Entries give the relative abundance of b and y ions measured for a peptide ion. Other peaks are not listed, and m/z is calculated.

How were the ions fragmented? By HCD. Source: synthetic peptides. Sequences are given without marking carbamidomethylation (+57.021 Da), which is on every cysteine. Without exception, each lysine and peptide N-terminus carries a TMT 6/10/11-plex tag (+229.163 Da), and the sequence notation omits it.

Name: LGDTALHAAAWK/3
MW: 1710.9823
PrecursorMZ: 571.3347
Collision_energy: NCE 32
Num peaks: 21
343.25 2 b1
376.28 26 y1
456.77 25 y6²⁺
469.27 83 b7²⁺
504.79 65 b8²⁺
513.31 2 y7²⁺
515.30 13 b3
540.31 46 b9²⁺
562.36 48 y2
575.82 25 b10²⁺
599.35 5 y9²⁺
616.35 7 b4
633.39 49 y3
668.86 1 b11²⁺
685.37 1 y11²⁺
687.39 42 b5
704.43 72 y4
775.47 58 y5
800.47 100 b6
912.53 6 y6
937.53 2 b7

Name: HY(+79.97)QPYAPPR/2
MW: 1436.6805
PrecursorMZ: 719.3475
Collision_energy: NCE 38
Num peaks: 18
175.12 30 y1
272.17 12 y2
367.23 30 b1
369.22 100 y3
418.19 4 b4²⁺
440.26 38 y4
499.72 9 b5²⁺
535.24 5 b6²⁺
603.32 5 y5
610.26 17 b2
632.29 1 b8²⁺
700.38 34 y6
738.32 45 b3
828.44 12 y7
835.37 3 b4
998.43 25 b5
1069.47 37 b6
1071.47 17 y8

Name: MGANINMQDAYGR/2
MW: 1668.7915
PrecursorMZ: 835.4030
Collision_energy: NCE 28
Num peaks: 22
175.12 11 y1
232.14 4 y2
361.21 30 b1
395.20 5 y3
418.23 6 b2
466.24 100 y4
489.27 13 b3
581.27 6 y5
603.31 17 b4
709.33 4 y6
716.40 19 b5
830.44 16 b6
840.37 8 y7
954.41 19 y8
961.48 14 b7
1067.49 5 y9
1089.54 7 b8
1181.54 9 y10
1204.57 60 b9
1252.57 7 y11
1275.60 8 b10
1309.60 30 y12

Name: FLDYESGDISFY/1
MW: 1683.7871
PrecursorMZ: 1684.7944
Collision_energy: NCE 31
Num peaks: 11
377.24 20 b1
490.32 16 b2
605.35 74 b3
768.41 20 b4
897.46 40 b5
984.49 16 b6
1041.51 8 b7
1156.54 100 b8
1269.62 24 b9
1356.65 18 b10
1503.72 7 b11

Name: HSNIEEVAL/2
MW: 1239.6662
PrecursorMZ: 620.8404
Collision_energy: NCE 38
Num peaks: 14
132.10 15 y1
203.14 22 y2
302.21 1 y3
341.20 55 b4²⁺
367.23 15 b1
405.72 100 b5²⁺
454.26 8 b2
470.24 75 b6²⁺
519.77 2 b7²⁺
568.30 42 b3
681.39 20 b4
810.43 22 b5
939.47 37 b6
1038.54 4 b7

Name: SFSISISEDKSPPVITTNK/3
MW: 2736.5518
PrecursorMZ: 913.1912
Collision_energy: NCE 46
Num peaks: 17
317.20 63 b1
376.28 55 y1
464.27 54 b2
490.32 38 y2
551.30 100 b3
591.37 28 y3
664.39 41 b4
692.41 36 y4
751.42 55 b5
776.93 9 b10²⁺
805.50 24 y5
820.45 6 b11²⁺
864.50 12 b6
951.53 8 b7
1001.62 14 y7
1098.67 12 y8
1195.60 13 b9

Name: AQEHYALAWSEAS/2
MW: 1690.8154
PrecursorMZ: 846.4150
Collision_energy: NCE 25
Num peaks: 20
177.09 2 y2
306.13 2 y3
393.16 4 y4
465.24 20 b6²⁺
521.78 39 b7²⁺
557.30 100 b8²⁺
558.31 3 b3
579.24 10 y5
650.34 32 b9²⁺
693.85 29 b10²⁺
695.37 8 b4
758.38 41 b11²⁺
763.36 1 y7
793.89 53 b12²⁺
834.40 1 y8
858.43 7 b5
929.47 9 b6
1042.55 12 b7
1113.59 17 b8
1299.67 2 b9

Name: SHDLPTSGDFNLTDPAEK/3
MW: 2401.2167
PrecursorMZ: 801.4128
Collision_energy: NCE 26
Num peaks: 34
337.21 32 y4²⁺
341.69 2 b4²⁺
376.28 11 y1
390.22 1 b5²⁺
394.72 5 y5²⁺
440.74 3 b6²⁺
445.25 1 y6²⁺
454.26 2 b2
484.26 2 b7²⁺
501.79 2 y7²⁺
505.32 11 y2
512.77 2 b8²⁺
569.29 15 b3
570.28 33 b9²⁺
576.36 8 y3
643.81 18 b10²⁺
673.41 100 y4
682.37 35 b4
700.84 58 b11²⁺
757.38 42 b12²⁺
779.42 1 b5
788.44 35 y5
807.90 9 b13²⁺
860.93 4 y14²⁺
865.42 27 b14²⁺
880.47 5 b6
889.48 36 y6
967.50 2 b7
1002.57 6 y7
1024.53 1 b8
1116.61 3 y8
1139.55 5 b9
1286.62 2 b10
1400.66 2 b11

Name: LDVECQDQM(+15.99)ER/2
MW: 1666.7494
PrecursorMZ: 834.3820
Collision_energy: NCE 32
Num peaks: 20
175.12 43 y1
304.16 9 y2
343.25 39 b1
451.20 3 y3
458.28 100 b2
557.35 28 b3
579.26 44 y4
686.39 41 b4
694.28 2 y5
822.34 2 y6
846.42 14 b5
974.48 14 b6
982.37 6 y7
1089.51 64 b7
1111.41 5 y8
1210.48 8 y9
1217.57 9 b8
1325.51 6 y10
1364.60 1 b9
1493.65 3 b10